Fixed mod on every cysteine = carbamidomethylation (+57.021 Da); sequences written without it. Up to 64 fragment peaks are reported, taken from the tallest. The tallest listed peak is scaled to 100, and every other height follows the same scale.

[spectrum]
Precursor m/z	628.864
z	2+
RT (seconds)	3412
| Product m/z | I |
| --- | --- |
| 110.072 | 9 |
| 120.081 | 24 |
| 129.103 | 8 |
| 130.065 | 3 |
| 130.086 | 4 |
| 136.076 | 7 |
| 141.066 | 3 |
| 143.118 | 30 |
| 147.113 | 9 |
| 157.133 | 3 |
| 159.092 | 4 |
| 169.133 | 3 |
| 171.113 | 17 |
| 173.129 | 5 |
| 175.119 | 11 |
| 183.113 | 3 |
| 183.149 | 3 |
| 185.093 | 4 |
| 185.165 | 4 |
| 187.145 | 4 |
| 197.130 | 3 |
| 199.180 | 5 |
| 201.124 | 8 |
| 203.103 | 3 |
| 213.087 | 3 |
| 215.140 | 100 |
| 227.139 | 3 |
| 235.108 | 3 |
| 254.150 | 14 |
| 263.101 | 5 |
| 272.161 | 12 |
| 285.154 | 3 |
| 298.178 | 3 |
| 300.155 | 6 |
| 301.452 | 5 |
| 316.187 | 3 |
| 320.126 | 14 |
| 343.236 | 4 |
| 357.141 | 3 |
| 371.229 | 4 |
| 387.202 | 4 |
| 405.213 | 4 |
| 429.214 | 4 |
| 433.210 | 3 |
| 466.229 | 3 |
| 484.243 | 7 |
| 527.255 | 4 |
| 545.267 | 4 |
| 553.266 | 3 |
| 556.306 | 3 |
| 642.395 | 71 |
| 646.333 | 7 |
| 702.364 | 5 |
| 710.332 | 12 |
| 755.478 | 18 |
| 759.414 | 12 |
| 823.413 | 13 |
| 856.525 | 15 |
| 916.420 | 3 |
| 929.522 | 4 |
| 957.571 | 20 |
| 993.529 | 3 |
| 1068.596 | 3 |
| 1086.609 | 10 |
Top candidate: GIETTLPLSAVR 0.99
Formula: C55H97N15O18 | Explained intensity: 38% | Protein match: Collagen alpha-1(XII) chain (col12a1a, A0AB32TBL0) | Location: 1467-1478 | Taxon: Danio rerio | Observed mass: 1255.713 Da
Peak annotations: y6 at 642.395; a2 at 143.118; y9 at 957.571; y7 at 755.478; b2 at 171.113; y8 at 856.525; a3 at 272.161; y1 at 175.119; y10 at 1086.609; b5-H2O at 484.243; b3 at 300.155; LSAV internal at 371.229; PLS internal at 298.178; TTL internal at 316.187; y10-H2O at 1068.596

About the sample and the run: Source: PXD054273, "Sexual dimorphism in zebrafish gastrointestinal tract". The sample comes from Danio rerio. Sample details: material: gastrointestinal tract. Enzyme: trypsin. MS instrument: Q Exactive HF | fragmentation: HCD.